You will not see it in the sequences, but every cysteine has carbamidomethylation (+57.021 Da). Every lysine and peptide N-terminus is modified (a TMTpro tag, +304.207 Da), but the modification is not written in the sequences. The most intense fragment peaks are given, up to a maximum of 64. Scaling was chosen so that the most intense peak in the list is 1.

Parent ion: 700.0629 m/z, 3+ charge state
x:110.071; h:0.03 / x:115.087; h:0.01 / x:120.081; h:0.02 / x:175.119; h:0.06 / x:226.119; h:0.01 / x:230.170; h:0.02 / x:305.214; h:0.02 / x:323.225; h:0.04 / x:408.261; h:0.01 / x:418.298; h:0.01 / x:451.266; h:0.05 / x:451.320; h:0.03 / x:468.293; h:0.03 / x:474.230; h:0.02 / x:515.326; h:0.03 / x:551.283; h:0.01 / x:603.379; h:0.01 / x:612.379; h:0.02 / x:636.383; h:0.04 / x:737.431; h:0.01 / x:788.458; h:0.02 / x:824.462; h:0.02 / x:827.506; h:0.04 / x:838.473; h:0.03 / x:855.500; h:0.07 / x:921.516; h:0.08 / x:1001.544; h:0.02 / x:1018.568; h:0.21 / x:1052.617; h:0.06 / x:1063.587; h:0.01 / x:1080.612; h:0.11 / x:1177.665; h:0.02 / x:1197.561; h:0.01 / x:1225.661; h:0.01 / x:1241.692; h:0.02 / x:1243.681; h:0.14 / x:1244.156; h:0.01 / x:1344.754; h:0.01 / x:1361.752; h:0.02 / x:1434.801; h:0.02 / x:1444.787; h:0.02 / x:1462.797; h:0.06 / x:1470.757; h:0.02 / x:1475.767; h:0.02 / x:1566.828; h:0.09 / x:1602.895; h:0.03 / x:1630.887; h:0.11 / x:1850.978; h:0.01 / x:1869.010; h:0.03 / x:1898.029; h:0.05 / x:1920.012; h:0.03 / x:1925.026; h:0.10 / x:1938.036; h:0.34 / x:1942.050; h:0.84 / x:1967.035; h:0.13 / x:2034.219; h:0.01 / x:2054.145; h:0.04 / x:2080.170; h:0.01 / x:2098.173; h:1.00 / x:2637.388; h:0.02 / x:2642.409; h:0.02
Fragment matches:
175.119 → y(1) +R
468.293 → y(4) +PPV
636.383 → y(6) +PA
737.431 → y(7) +T
824.462 → y(8) +S
921.516 → y(9) +P
1018.568 → y(10) +P
1243.681 → y(12) +PQ
1566.828 → y(15) +PPE
855.500 → b(5)
1080.612 → b(7) +PQ
1177.665 → b(8) +P
1361.752 → b(10) +PS
1462.797 → b(11) +T
1630.887 → b(13) +PA
451.266 → y(4)-NH3
1001.544 → y(10)-NH3
1225.661 → y(12)-H2O
515.326 → b(2)-NH3
612.379 → b(3)-NH3
838.473 → b(5)-NH3
1063.587 → b(7)-NH3
1444.787 → b(11)-H2O
827.506 → a(5)
1052.617 → a(7)
1434.801 → a(11)
1602.895 → a(13)
2098.173 → p
551.283 → int(PPSTPA)
305.214 → intact tag
Possible peptides: {"ARPPEPQPPSTPAPPVR": "high, 99%"}
PTMs: only the fixed ones
Chemical formula: C88[13C]7H153N25[15N]2O26
Monoisotopic mass: 2097.1656 Da
Precursor error: +0.6 ppm
Explained intensity: 55%
Precursor neutral mass: 2097.167 Da

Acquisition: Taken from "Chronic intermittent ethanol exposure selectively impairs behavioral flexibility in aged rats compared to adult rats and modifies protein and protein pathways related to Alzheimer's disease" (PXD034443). This one is from Rattus norvegicus. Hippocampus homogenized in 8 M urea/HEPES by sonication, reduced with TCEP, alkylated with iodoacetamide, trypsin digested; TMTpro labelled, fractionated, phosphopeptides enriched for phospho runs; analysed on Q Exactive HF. Conditions of this sample: material: hippocampus; time: young adult (8 weeks old at start); tmt mix: ethanol gavage and water gavage rats; fraction: 21. Proteins were cut into peptides with trypsin. Instrument of acquisition: Q Exactive HF.